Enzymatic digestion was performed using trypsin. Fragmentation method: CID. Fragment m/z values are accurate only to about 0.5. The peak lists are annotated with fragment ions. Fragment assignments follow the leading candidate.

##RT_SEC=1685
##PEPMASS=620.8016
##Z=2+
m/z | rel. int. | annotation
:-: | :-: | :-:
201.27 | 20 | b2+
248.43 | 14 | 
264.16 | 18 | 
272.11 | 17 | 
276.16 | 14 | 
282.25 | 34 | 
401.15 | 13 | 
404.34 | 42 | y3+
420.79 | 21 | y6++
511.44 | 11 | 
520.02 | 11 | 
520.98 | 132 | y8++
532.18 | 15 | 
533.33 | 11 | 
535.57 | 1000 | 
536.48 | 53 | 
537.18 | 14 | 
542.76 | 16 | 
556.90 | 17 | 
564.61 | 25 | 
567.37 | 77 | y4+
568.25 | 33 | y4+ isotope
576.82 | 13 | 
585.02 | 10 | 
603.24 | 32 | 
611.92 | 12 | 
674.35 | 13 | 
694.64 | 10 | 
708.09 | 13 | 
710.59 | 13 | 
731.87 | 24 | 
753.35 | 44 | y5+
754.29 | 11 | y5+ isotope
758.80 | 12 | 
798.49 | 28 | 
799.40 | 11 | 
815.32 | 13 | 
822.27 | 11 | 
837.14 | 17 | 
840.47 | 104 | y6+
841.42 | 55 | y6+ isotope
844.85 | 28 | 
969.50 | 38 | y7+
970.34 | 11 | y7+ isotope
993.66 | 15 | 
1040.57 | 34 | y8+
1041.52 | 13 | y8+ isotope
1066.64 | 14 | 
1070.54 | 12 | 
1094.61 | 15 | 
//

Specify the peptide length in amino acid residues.
Peptide length = 10 residues.

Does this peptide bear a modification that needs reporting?
The answer is no.

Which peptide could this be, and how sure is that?
AEAESWYRTK
Reliability: 0.99

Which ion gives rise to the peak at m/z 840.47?
You are looking at y6+ at m/z 840.47, which corresponds to the last 6 residues (SWYRTK), charge 1+.

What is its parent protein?
Keratin, type II cuticular Hb1 (Krt81, Q9ERE2), residues 291 to 300; the same sequence is also encoded elsewhere (other genes: 4).